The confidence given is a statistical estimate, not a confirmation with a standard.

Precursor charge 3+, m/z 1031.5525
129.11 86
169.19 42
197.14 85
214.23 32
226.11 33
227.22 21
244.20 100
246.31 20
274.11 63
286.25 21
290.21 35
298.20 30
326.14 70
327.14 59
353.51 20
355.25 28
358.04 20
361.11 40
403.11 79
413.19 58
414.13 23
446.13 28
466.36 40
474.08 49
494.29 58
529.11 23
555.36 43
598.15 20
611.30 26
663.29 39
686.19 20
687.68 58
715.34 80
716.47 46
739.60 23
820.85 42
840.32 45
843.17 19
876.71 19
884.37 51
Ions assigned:
244.20  y2 +PK
358.04  y3 +N
840.32  y8
884.37  y17++
355.25  b3 +KIL
715.34  b6 +C(+57.02)EA
663.29  b12++
129.11  y1-H2O
226.11  y2-H2O
214.23  a2
820.85  y16++ or b15++
716.47  b6 13C
Likeliest peptide: KILC(+57.02)EAPVESVVQVSGTVISRPAGQENPK
Conf.: 0.90
Modified residues: carbamidomethylation on C4; Elemental formula: C133H226N38O44S; Calculated monoisotopic mass: 3091.6336 Da; Explained intensity: 36%; Neutral mass: 3091.636 Da

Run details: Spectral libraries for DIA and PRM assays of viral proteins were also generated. Protein cleavage by trypsin. The spectra were recorded on Orbitrap Fusion Lumos. Fragment tolerance: 0.5 m/z.